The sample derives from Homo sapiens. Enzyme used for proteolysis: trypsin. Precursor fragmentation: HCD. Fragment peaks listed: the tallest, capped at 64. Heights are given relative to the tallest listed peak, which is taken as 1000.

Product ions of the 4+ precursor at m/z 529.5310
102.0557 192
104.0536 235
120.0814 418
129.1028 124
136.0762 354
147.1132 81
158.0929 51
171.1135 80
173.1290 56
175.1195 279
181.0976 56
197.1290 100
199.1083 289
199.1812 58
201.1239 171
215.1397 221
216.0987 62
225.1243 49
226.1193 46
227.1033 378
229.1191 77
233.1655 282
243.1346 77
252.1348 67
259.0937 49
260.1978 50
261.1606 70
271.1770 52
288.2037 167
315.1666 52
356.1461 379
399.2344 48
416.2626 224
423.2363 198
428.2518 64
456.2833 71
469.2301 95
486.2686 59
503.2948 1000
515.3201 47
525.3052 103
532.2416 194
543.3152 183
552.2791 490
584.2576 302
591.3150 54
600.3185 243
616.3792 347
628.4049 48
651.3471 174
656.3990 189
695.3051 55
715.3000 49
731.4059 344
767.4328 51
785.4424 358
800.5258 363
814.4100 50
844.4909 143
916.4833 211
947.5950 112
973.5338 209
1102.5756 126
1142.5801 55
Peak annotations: y1 +R = 175.1195, y2 +L = 288.2037, y3 +Q = 416.2626, y4 +S = 503.2948, y5 +I = 616.3792, y6 +D = 731.4059, y7 +L = 844.4909, y8 +E = 973.5338, y9 +E = 1102.5756, y10^2+ +P = 600.3185, b4 = 456.2833, b5 +S = 543.3152, b6 +I = 656.3990, b7 +E = 785.4424, b8 +M = 916.4833, b10 +PE = 1142.5801, y1-NH3 = 158.0929, y2-NH3 = 271.1770, y3-NH3 = 399.2344, y4-NH3 = 486.2686, y10-H2O^2+ = 591.3150, b5-H2O = 525.3052, b7-H2O = 767.4328, a5 = 515.3201, a6 = 628.4049, internal-SI-CO = 173.1290, internal-PE-CO = 199.1083, internal-SI = 201.1239, internal-SQ = 216.0987, internal-PE = 227.1033, internal-LD = 229.1191, internal-EE = 259.0937, internal-PEE = 356.1461, internal-PEEL = 469.2301, internal-PEELD = 584.2576, imm(E) = 102.0557, imm(M) = 104.0536
Proposed sequence: KLDVSIEMPEELDISQLR (0.99)
Modifications: none
Theoretical neutral mass: 2114.0929 Da
Explained intensity: 64%
Bond coverage: 14 of 17
Protein: Ubiquitin carboxyl-terminal hydrolase 5 (USP5, P45974)
Protein positions: 586-603
Species: Homo sapiens
Order taken from the database: K1-V4
Further peaks fit a co-eluting peptide: ELPTAFDYVEFTR/3 at m/z 529.93, with b2 = 243.1346, y3 = 423.2363, y4 = 552.2791, y5 = 651.3471, y6 = 814.4100